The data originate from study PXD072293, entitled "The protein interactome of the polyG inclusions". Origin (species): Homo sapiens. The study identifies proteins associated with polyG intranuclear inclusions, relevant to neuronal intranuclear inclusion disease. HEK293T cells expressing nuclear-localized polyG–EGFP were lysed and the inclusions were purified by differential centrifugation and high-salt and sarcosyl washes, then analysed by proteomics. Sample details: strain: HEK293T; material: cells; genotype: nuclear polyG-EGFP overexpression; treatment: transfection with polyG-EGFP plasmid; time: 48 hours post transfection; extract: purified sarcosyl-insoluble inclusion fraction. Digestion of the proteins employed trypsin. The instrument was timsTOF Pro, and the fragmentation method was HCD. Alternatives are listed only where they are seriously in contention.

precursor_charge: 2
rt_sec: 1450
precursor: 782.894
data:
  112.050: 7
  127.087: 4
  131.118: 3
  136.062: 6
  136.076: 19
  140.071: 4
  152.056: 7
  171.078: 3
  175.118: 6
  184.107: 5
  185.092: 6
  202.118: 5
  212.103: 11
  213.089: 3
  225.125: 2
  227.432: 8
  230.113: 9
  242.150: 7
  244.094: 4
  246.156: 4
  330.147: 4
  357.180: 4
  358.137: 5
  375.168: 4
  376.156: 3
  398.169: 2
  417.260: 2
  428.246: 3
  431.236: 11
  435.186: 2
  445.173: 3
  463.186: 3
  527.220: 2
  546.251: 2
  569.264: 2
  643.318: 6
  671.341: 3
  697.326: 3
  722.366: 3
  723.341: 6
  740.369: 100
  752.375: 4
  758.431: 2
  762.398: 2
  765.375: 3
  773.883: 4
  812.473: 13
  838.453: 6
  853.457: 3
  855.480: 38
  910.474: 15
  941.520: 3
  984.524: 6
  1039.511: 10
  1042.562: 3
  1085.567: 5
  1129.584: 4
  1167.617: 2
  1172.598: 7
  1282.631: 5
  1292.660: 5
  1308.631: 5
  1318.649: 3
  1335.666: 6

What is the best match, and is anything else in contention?
  QTYSTEPNNLK[Carbamyl]AR, high

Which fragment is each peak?
136.08: Y immonium
175.12: y1
202.12: a2
212.10: b2-H2O
213.09: b2-NH3
230.11: b2
246.16: y2
375.17: b3-H2O
376.16: b3-NH3
417.26: y3
428.25: y7^2
463.19: b4-NH3
758.43: y6
773.88: p-H2O^2
838.45: y7-NH3
855.48: y7
984.52: y8
1085.57: y9
1172.60: y10
1318.65: y11-NH3
1335.67: y11

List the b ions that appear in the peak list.
b2.

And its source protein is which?
Large ribosomal subunit protein eL28 (RPL28, P46779), residues 23 to 35.

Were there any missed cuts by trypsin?
There are none.

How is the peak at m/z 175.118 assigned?
That's y1 at m/z 175.118, in other words the last residue (R), charge 1+.